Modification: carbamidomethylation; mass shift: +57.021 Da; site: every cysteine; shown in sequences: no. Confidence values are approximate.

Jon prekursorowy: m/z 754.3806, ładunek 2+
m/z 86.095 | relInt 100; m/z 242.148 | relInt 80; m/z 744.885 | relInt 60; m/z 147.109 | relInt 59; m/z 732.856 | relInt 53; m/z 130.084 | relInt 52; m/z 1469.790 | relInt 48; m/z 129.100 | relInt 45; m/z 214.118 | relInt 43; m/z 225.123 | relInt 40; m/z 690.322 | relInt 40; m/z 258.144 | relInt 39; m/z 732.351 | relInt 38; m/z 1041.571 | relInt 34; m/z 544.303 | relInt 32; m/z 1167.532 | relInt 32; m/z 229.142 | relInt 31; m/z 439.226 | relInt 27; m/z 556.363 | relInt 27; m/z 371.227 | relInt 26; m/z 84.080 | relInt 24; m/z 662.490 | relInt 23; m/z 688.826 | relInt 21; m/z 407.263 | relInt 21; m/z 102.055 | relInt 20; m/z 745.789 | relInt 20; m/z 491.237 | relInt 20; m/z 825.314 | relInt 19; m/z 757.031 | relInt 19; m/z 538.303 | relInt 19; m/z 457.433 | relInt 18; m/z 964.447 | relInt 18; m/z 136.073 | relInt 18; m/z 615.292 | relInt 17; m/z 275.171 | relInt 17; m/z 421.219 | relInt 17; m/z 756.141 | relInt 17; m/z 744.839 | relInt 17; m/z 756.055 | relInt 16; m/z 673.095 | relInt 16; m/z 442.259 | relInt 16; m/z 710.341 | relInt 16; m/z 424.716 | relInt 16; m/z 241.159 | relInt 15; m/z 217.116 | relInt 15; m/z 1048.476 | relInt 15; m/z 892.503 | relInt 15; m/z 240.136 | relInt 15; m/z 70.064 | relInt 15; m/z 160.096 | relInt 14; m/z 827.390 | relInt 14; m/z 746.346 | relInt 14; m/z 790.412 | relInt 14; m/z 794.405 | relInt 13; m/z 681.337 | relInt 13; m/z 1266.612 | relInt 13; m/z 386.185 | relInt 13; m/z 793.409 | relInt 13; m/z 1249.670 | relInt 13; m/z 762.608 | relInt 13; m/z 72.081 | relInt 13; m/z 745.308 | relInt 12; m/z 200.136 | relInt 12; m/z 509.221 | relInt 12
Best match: IQVTIQAGDQAPTK + a potassium ion in place of a proton (+37.956 Da) (site open) (30%)
Observed mass: 1506.747 Da
Explained peaks:
* 86.095 = L/I immonium
* 242.148 = b2
* 147.109 = y1
* 130.084 = y1-NH3
* 129.100 = y1-H2O
* 225.123 = b2-NH3
* 544.303 = y5
* 1167.532 = y11
* 84.080 = K-NH3 immonium
* 688.826 = y13-H2O++
* 964.447 = b9
* 442.259 = b4
* 1048.476 = y10-H2O
* 70.064 = P immonium
* 1266.612 = y12
* 72.081 = V immonium

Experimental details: Enzymatic digestion was performed using trypsin. Frag. method: CID.